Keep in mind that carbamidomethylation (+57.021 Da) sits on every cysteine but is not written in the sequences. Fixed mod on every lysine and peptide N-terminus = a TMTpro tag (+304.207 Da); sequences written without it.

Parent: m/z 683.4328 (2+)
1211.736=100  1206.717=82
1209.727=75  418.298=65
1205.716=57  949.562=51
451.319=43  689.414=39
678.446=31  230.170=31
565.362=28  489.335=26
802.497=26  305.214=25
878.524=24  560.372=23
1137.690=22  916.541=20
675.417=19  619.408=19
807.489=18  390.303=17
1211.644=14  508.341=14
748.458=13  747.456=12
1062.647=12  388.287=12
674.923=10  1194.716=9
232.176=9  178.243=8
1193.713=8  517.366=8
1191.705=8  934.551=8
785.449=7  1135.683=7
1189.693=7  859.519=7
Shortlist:
#1 ILTDPAK | 80%
Neutral mass: 1364.851 Da
Labelled peaks:
451.319	y1
619.408	y3
418.298	b1
747.456	b4
390.303	a1
674.923	p-NH3++
305.214	whole tag

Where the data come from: Source species: Homo sapiens. The digest was prepared with trypsin. Spectra from Orbitrap Fusion Lumos, fragmentation method HCD.